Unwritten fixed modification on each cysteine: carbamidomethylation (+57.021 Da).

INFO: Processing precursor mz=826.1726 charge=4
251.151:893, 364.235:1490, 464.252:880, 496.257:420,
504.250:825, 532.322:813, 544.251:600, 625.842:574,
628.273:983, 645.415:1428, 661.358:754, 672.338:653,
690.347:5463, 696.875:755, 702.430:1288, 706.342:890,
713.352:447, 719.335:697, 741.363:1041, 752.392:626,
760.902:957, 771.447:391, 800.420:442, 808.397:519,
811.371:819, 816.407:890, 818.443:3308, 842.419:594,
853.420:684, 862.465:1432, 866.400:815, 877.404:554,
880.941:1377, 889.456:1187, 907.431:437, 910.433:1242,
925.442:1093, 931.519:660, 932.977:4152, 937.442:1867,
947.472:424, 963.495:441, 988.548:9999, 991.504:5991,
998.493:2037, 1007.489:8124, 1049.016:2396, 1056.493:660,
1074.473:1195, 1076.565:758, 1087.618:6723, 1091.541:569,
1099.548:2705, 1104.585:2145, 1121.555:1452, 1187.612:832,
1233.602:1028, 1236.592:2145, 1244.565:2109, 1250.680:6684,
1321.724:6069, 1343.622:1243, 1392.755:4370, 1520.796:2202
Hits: {"LHLPALGCELTTMSQEQAAYVGIKPEGPYK": 0.99}
Mods: only the fixed ones
Elemental formula: C147H233N37O45S2
Calculated mass: 3300.6523 Da
Mass error: +2.7 ppm
Organism: Toxoplasma gondii
Order taken from the database: L1-H2, P4-A5, Q15-E16, P25-E26, G27-K30
What each peak is: 251.151 b2, 364.235 b3, 464.252 y4, 496.257 b9^2+, 532.322 b5, 625.842 y11^2+, 628.273 internal PALGCE, 645.415 b6, 661.358 y12^2+, 672.338 y6-H2O, 690.347 y6, 696.875 y13^2+, 702.430 b7, 752.392 y14-NH3^2+, 760.902 y14^2+, 800.420 y7-H2O, 818.443 y7, 862.465 b8, 880.941 y16-NH3^2+, 889.456 y16^2+, 931.519 y8, 932.977 y17^2+, 988.548 y9, 991.504 b9, 998.493 y18^2+, 1049.016 y19^2+, 1087.618 y10, 1099.548 y20^2+, 1104.585 b10, 1187.612 b11-H2O, 1233.602 b23-H2O^2+, 1250.680 y11, 1321.724 y12, 1392.755 y13, 1520.796 y14
Probable second peptide in the scan: SETVDLAAFFHEMR, charge 2, m/z 826.89; its peaks: 719.335 y5, 866.400 y6, 937.442 y7, 1121.555 y9, 1236.592 y10

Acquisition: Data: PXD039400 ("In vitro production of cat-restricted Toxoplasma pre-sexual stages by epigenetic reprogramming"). Species in the dataset: Homo sapiens and Toxoplasma gondii RH. Proteolysis was carried out with trypsin. The mass spectrometer was Q Exactive HF.